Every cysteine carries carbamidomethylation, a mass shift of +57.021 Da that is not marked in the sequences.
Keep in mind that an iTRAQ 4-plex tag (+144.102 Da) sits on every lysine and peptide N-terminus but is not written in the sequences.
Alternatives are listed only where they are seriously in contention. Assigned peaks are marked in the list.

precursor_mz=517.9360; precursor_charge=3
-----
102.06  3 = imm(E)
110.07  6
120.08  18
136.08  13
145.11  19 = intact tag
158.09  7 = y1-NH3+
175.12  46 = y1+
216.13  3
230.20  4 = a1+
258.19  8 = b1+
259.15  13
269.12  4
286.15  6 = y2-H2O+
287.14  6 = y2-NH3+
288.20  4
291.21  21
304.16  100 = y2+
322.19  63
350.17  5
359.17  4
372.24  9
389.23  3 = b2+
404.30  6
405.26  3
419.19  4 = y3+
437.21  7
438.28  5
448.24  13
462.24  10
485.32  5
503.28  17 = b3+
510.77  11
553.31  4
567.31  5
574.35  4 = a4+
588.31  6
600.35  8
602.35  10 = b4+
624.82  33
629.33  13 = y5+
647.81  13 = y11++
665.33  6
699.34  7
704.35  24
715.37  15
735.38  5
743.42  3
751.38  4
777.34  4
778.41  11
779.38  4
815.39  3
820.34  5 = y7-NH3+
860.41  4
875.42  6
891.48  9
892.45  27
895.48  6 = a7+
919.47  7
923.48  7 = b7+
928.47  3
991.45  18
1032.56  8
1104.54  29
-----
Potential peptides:
1) IMNVIGEPIDER with a sodium ion in place of a proton (+21.982 Da) (unlocalised)	very likely, 90%
Source protein: ATP synthase F(1) complex catalytic subunit beta, mitochondrial (Atp5f1b, P56480)
Position in protein: 144-155

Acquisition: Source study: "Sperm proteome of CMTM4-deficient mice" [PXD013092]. Sample source (organism): Mus musculus. Recorded for this sample: material: sperm; itraq mix: Cmtm4 knockout and wild type. Proteolysis: trypsin. The mass spectrometer was Q Exactive.